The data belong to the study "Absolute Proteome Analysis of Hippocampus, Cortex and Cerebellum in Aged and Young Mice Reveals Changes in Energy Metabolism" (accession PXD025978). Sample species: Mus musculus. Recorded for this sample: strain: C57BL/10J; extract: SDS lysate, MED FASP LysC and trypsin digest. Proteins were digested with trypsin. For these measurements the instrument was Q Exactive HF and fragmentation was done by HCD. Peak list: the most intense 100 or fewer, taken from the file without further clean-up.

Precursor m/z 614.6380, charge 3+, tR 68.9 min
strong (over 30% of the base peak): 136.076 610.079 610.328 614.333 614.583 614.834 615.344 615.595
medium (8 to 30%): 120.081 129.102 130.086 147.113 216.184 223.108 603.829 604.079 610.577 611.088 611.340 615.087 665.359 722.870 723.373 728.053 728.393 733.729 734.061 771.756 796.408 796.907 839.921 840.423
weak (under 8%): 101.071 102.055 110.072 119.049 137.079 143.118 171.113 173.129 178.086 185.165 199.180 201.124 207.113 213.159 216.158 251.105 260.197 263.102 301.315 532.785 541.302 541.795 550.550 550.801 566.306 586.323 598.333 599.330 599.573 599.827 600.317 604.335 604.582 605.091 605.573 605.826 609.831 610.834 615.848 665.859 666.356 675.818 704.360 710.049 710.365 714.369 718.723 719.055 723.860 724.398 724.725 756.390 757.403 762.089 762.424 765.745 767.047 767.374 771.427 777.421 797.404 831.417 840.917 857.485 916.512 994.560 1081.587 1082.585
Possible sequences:
- YSFDTFSHQRPCLLK 99%
Molecular formula: C84H124N22O23S; Monoisotopic mass: 1840.8930 Da; Precursor mass error: -0.5 ppm; Intensity explained: 29%; Bonds covered: 8 of 14; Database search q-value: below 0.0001
Identified fragments: y1 147.113 | y2 260.197 | y8 994.560 | y9 1081.587 | y9^2 541.302 | y11^2 665.359 | y12^2 722.870 | y13^2 796.408 | y14^2 839.921 | b2 251.105 | y1-H2O 129.102 | y1-NH3 130.086 | y9-NH3^2 532.785 | y10-H2O^2 605.826 | y12-NH3^2 714.369 | y14-NH3^2 831.417 | a2 223.108 | immonium Q 101.071 | immonium H 110.072 | immonium F 120.081 | immonium Y 136.076 | immonium Y isotope 137.079 | y11^2 isotope 665.859 | y11^2 2nd isotope 666.356 | y12^2 isotope 723.373 | y13^2 isotope 796.907 | y13^2 2nd isotope 797.404 | y14^2 isotope 840.423 | y14^2 2nd isotope 840.917 | y9 isotope 1082.585